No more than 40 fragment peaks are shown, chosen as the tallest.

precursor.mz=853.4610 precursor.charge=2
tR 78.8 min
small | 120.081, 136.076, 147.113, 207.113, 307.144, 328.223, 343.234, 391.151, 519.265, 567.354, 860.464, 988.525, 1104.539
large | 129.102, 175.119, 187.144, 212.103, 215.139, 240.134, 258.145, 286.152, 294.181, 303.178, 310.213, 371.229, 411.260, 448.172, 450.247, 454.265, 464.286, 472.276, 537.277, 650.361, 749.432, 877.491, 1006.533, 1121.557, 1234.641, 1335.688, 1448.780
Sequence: [Carbamyl]-TLLTLDEQVLSFQR
Probability: 99%
Calculated monoisotopic mass: 1704.9046 Da | Precursor error: +1.6 ppm | Protein match: Signal-induced proliferation-associated protein 1 (SIPA1, Q96FS4) | Location: 320-333 | Observed mass: 1704.907 Da
Matched peaks: {"y(1)": 175.12, "y(2)": 303.18, "y(3)": 450.25, "y(4)": 537.28, "y(5)": 650.36, "y(6)": 749.43, "y(7)": 877.49, "y(8)": 1006.53, "y(9)": 1121.56, "y(10)": 1234.64, "y(11)": 1335.69, "y(12)": 1448.78, "b(2)": 258.15, "b(3)": 371.23, "b(4)": 472.28, "y(2)-NH3": 286.15, "y(4)-H2O": 519.27, "y(7)-NH3": 860.46, "y(8)-H2O": 988.53, "y(9)-NH3": 1104.54, "b(2)-H2O": 240.13, "b(4)-H2O": 454.27, "b(5)-H2O": 567.35, "a(3)": 343.23, "int LT-CO": 187.14, "int LT": 215.14, "int LLT-H2O": 310.21, "int LLT": 328.22, "imm F": 120.08}

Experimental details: The biological source of the sample is Homo sapiens. Protease: trypsin. Fragmentation was carried out by HCD.